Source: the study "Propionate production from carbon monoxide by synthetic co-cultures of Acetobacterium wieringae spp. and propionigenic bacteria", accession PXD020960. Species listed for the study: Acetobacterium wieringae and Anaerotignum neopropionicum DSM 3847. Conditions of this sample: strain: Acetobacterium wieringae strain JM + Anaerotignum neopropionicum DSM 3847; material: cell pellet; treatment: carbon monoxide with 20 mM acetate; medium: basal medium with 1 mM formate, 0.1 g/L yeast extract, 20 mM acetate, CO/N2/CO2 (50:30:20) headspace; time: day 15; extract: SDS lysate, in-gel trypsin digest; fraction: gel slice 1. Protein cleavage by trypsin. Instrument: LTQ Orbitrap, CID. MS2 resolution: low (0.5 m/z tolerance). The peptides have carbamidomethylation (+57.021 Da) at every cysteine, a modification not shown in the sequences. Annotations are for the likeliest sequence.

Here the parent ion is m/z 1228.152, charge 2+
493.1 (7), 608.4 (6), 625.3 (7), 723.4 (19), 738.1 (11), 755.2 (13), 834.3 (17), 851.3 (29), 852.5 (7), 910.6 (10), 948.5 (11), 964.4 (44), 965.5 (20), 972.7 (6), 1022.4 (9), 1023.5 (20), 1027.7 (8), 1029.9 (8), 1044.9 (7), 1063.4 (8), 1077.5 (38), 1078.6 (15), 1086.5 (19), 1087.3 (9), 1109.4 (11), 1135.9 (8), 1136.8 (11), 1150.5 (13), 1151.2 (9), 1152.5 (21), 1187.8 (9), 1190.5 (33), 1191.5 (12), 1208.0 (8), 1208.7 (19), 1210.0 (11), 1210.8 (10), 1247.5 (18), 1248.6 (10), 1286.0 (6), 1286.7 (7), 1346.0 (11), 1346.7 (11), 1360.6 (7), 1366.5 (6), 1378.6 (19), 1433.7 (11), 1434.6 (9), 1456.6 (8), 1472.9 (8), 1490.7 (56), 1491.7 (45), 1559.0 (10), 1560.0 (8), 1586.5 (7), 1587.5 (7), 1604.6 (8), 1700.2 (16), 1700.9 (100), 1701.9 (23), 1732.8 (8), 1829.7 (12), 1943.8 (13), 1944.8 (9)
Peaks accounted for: {"y(4)": 493.1, "y(6)": 723.4, "b(7)-NH3": 738.1, "b(7)": 755.2, "b(8)-H2O or y(7)-NH3": 834.3, "y(7)": 851.3, "b(9)-NH3": 948.5, "y(8)": 964.4, "y(18)^2": 972.7, "b(10)": 1022.4, "y(19)^2": 1029.9, "y(9)": 1077.5, "y(9) M+1": 1078.6, "y(20)^2": 1086.5, "b(11)": 1109.4, "y(21)^2": 1135.9, "y(10)": 1190.5, "b(12)": 1208.7, "y(11)": 1247.5, "y(12)": 1346.7, "b(14)-H2O": 1360.6, "b(14)": 1378.6, "y(13)": 1433.7, "y(13) M+1": 1434.6, "y(14)": 1490.7, "y(16)": 1700.9, "y(16) M+1": 1701.9, "b(17)": 1732.8, "y(17)": 1829.7, "y(18)": 1943.8, "y(18) M+1": 1944.8}
Ranked matches:
#1 AIVIDNEPIGSVGLLLQDDVSCK | 90%
Chemical formula: C106H179N27O37S | Theoretical neutral mass: 2454.2676 Da | Share of listed intensity explained: 63% | Bond coverage: 16 of 22 | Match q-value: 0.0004 | Precursor neutral mass: 2454.289 Da